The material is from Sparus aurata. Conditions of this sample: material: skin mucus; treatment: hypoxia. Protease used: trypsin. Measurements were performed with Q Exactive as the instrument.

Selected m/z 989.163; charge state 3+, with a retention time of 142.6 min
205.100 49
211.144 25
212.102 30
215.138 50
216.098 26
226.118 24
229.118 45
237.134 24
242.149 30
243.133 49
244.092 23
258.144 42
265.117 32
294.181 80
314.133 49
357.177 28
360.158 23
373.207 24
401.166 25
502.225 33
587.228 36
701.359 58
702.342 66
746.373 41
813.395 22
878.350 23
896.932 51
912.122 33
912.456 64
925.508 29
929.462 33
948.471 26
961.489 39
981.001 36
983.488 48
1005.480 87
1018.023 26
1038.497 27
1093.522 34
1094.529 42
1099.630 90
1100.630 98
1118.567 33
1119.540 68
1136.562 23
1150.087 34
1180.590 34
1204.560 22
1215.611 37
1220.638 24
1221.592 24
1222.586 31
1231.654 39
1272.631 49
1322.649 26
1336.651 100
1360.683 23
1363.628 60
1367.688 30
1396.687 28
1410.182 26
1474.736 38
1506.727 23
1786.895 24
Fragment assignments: 294.181 is y2; 746.373 is y12 2+; 981.001 is y16 2+; 1005.480 is b9; 1118.567 is b10; 1231.654 is b11; 1474.736 is b13; 1094.529 is b19 2+; 1336.651 is b23 2+; 1410.182 is b24 2+; 702.342 is y11-NH3 2+; 983.488 is prec-NH3 3+; 357.177 is LQD internal
Candidate peptides:
  STTTTRLEDLLQDAVEEREQLNEFK 0.90
Modifications: none
Theoretical neutral mass: 2964.4676 Da
Cleavages seen: 7 of 24
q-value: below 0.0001
Protein's organism: Sparus aurata
Neutral mass: 2964.467 Da
Order not shown by the fragments: S1-D9, Q12-D13, A14-E19, Q20-E23